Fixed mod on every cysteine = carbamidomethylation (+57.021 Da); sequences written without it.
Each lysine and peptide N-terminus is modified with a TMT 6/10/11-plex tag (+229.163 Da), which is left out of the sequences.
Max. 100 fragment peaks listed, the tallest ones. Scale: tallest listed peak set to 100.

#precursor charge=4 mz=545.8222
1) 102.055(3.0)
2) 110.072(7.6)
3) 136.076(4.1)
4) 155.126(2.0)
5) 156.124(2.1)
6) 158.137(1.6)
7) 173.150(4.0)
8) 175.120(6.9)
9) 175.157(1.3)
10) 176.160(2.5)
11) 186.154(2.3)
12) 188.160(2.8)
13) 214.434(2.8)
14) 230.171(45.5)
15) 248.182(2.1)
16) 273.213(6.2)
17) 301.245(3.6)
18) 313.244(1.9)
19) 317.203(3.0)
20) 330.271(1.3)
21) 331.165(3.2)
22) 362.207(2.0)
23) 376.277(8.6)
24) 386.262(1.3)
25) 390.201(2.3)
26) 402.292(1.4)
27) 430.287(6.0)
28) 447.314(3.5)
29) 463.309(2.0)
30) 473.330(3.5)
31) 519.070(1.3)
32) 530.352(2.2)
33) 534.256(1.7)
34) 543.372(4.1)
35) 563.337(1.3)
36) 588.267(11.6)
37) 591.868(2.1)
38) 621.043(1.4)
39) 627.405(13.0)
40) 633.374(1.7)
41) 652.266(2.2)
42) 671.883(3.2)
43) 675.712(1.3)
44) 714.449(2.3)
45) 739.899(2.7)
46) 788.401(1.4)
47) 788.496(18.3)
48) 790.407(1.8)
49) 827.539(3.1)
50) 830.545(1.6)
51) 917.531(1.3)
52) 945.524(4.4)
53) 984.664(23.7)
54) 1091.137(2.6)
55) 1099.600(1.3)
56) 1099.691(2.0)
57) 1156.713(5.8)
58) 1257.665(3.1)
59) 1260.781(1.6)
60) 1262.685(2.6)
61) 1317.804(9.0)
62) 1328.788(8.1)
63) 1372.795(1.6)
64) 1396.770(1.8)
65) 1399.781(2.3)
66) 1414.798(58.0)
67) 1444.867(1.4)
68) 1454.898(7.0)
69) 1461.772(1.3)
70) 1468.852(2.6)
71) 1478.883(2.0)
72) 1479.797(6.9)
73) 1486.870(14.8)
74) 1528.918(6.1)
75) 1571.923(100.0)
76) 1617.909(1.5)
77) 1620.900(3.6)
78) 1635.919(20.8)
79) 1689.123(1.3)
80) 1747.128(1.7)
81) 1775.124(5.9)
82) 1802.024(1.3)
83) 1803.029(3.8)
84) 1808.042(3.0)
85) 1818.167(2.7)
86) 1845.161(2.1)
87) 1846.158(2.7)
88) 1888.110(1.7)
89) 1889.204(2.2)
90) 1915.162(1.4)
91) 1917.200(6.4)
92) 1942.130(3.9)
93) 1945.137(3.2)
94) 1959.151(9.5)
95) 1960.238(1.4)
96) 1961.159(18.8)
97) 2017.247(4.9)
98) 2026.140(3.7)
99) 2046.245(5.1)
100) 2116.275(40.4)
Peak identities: 175.12 y1; 788.50 y4; 1260.78 y6; 317.20 b1; 430.29 b2; 543.37 b3; 1444.87 y8-CH4SO; 1328.79 b8-CH4SO; 402.29 a2; 102.06 immonium E; 230.17 tag ion
Suggested sequence: SIIETM[Oxidation]KDQQKR (0.90)
Modifications: oxidation on M6
Formula: C85[13C]12H169N22[15N]3O28S
Monoisotopic mass: 2179.2603 Da
Precursor mass error: -0.3 ppm
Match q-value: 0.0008
From protein: SH3 domain-containing kinase-binding protein 1 (SH3KBP1, Q96B97)
Measured neutral mass: 2179.260 Da

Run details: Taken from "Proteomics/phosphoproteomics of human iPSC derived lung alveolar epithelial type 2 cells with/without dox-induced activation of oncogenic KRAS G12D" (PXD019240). The specimen is from Homo sapiens. Conditions of this sample: strain: iPSC line with NKX2-1 GFP and SFTPC tdTomato reporters; material: iPSC-derived alveolar epithelial type 2 cells; genotype: doxycycline-inducible KRAS G12D in AAVS1; extract: whole proteome; tmt mix: doxycycline vs vehicle. For digestion, trypsin was used. MS/MS acquired on Q Exactive HF-X. Fragment peaks have been charge-reduced to 1+ wherever their charge could be determined.